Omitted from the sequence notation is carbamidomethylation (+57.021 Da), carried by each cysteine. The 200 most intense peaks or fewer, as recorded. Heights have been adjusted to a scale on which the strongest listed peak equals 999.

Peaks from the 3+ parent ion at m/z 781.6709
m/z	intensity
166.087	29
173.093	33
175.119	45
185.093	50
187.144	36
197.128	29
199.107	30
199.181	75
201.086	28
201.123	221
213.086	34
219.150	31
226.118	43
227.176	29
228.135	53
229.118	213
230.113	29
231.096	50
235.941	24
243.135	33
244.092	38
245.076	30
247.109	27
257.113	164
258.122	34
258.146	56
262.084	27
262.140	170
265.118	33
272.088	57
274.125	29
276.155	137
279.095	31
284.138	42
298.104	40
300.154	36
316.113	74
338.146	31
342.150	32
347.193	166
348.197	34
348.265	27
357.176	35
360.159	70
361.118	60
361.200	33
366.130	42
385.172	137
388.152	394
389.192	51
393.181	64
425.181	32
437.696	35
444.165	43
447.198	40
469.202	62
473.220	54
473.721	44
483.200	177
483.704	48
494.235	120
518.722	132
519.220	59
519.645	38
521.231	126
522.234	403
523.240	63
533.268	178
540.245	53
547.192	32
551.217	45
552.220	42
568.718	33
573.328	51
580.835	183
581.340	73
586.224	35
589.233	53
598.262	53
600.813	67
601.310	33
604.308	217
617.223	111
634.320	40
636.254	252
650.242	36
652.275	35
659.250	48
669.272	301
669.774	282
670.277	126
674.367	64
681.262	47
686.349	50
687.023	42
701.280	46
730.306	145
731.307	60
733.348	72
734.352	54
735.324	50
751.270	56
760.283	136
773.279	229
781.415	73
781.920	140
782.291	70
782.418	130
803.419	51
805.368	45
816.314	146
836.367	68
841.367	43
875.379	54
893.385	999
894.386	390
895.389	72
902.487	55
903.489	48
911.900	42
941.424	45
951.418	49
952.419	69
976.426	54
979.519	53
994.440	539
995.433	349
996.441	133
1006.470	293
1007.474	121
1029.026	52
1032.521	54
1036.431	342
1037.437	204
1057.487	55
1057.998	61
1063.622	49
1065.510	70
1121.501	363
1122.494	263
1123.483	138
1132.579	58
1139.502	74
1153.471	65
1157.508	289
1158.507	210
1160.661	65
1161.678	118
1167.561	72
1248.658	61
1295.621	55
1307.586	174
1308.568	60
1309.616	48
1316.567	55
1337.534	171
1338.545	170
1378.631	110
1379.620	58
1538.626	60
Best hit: PSAEHPWCAWDICEAWAEK (confidence 99%)
Modified residues: only the fixed ones | Formula: C105H143N27O31S2 | Calculated mass: 2341.9885 Da | Error: +1.0 ppm | Share of listed intensity explained: 47% | Bond coverage: 15 of 18 | Residues whose order the peaks leave open: A3-E4, P6-W7, E18-K19
Fragment annotation:
173.093: int. AE-CO
185.093: b2
201.086: int. AE
201.123: int. DI-CO
228.135: a3
229.118: int. DI
258.122: int. AW
258.146: y2-H2O
274.125: int. IC
276.155: y2
284.138: int. PW
338.146: int. AEH
347.193: y3
348.197: y3+i
357.176: a4
361.118: int. CEA
385.172: b4
425.181: int. SAEH
447.198: y7^2
483.200: b8^2
483.704: b8^2+i
494.235: a5
518.722: b9^2
519.220: b9^2+i
522.234: b5
523.240: b5+i
533.268: y4
604.308: y5
669.272: b11^2
669.774: b11^2+i
670.277: b11^2+2i
733.348: y6
734.352: y6+i
805.368: b7
816.314: int. PWCAWD
875.379: y7-H2O
893.385: y7
894.386: y7+i
895.389: y7+2i
1006.470: y8
1007.474: y8+i
1036.431: b9
1037.437: b9+i
1121.501: y9
1123.483: y18^2
1307.586: y10
1337.534: b11
1338.545: b11+i
1378.631: y11
1538.626: y12

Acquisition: Source organism: Homo sapiens. Sample details: run type: fraction series; strain: Hep3B; material: cells; health: hepatocellular carcinoma; method: Q Exactive, data-dependent LC-MS/MS; fraction: fraction 4. Fragmented by HCD.